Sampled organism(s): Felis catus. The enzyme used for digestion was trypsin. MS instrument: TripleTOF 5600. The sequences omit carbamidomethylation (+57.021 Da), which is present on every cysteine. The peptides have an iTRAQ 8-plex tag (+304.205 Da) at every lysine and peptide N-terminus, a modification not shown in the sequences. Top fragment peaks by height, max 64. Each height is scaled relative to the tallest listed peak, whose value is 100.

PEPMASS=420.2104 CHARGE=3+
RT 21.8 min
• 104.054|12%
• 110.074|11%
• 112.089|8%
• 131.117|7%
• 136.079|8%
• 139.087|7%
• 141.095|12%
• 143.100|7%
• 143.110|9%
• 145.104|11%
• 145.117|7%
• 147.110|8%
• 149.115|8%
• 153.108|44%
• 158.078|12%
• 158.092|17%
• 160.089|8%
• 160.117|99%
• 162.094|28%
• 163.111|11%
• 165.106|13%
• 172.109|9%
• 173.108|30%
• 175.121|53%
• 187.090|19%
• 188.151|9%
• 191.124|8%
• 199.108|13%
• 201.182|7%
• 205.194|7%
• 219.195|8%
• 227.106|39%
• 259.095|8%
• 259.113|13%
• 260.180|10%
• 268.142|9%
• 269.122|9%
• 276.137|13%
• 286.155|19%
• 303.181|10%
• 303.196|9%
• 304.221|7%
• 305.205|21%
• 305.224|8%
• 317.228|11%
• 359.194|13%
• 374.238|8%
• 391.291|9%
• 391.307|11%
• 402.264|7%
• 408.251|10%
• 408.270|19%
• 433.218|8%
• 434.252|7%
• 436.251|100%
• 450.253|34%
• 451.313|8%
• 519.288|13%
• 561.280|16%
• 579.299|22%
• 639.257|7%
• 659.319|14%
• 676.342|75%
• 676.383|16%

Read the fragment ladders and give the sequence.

Precursor (3+) at m/z 420.2104: neutral mass 1257.609 Da.

y ladder from the C-terminus, baseline water + proton = 19.018:
y1 175.121: +156.103 = R
y2 303.181: +128.060 = Q
y3 450.253: +147.072 = F
y4 579.299: +129.046 = E
y5 676.342: +97.043 = P
The last y ion falls 582.27 short of MH+, which corresponds to a gap, perhaps M + M(+15.99), after taking off the terminal +304.21

So far the sequence reads <582.27>PEFQR, with masses in place of the unread parts.

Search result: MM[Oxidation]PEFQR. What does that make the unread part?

[iTRAQ8plex]-MM[Oxidation] weighs 582.281, for the gap of 582.27.
The peptide's calculated mass is 1257.615 Da.

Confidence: probable
Ions assigned:
104.054	M immonium
112.089	R-17 immonium
158.092	y1-17
175.121	y1
286.155	y2-17
303.181	y2
408.251	a1
433.218	y3-17
436.251	b1
450.253	y3
561.280	y4-18
579.299	y4
659.319	y5-17
676.342	y5